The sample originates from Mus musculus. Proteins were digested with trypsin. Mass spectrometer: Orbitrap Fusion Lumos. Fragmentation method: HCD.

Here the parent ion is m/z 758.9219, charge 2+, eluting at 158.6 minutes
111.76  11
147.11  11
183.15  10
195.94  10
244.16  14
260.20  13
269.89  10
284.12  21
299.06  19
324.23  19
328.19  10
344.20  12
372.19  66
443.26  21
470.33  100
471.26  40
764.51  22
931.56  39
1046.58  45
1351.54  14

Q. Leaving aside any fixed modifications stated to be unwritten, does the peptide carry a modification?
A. Yes. Mods: cyclisation to pyroglutamate on the N-terminus.

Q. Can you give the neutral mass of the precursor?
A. 1515.829 Da, the result of (m/z minus 1.00728) times 2.

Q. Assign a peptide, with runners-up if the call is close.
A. (pyro)-QFLVDSVFQPILK
Probability: 0.99

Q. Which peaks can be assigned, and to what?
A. 147.11 [y_1]; 260.20 [y_2]; 324.23 [int(PIL)]; 328.19 [int(LVD)]; 344.20 [a_3]; 372.19 [b_3]; 443.26 [a_4]; 470.33 [y_4]; 471.26 [b_4]; 931.56 [y_8]; 1046.58 [y_9]